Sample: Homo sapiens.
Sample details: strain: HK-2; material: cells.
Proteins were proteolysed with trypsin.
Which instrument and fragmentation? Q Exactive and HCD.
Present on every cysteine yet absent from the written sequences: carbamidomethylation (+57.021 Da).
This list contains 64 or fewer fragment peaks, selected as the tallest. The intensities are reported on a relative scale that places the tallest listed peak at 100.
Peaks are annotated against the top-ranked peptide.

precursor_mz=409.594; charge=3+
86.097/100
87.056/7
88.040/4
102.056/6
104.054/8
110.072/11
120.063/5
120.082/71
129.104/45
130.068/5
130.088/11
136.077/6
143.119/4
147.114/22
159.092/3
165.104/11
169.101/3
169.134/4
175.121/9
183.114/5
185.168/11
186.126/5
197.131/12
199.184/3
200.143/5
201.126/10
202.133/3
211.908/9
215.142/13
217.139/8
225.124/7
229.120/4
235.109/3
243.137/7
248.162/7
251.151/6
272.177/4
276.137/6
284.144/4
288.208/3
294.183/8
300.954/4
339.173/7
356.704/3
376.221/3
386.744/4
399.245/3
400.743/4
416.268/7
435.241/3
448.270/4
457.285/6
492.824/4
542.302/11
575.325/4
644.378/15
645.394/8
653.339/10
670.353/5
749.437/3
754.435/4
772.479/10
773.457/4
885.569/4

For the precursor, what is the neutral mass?
1225.760 Da, from (m/z − 1.00728) × 3.

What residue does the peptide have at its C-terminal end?
K, lysine.

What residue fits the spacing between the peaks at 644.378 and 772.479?
The residue matching the gap of 128.101 is lysine (K), residue mass 128.095.

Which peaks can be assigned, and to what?
147.114 (y1), 248.162 (y2), 644.378 (y5), 772.479 (y6), 386.744 (y6^2+), 885.569 (y7), 492.824 (y8^2+), 243.137 (b2), 129.104 (y1-18), 130.088 (y1-17), 225.124 (b2-18), 215.142 (a2), 86.097 (L/I immonium), 102.056 (E immonium), 159.092 (W immonium)

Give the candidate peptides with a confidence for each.
LEVIKPWITK
Confidence in the match: firm, 99%
Other possibilities: none

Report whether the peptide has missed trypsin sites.
No, none.